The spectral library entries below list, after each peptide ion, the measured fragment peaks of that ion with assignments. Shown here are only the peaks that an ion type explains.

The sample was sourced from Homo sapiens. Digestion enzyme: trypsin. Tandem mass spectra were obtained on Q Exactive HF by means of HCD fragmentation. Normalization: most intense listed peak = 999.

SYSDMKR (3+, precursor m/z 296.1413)
84.082|245 = K-NH3 immonium
104.054|246 = M immonium
112.088|33 = R-NH3 immonium
136.076|999 = Y immonium
158.093|24 = y(1)-NH3
175.072|75 = int(SD-CO)
175.120|359 = y(1)
203.067|107 = int(SD)
217.632|468 = y(3)^2
223.108|988 = a(2)
251.104|112 = b(2)
275.145|139 = y(4)^2
286.190|34 = y(2)-NH3
303.215|334 = y(2)
309.657|54 = y(5)-H2O^2
318.661|488 = y(5)^2
400.193|92 = y(6)^2
434.256|341 = y(3)
549.284|231 = y(4)
636.316|278 = y(5)
Certainty: secure, 99%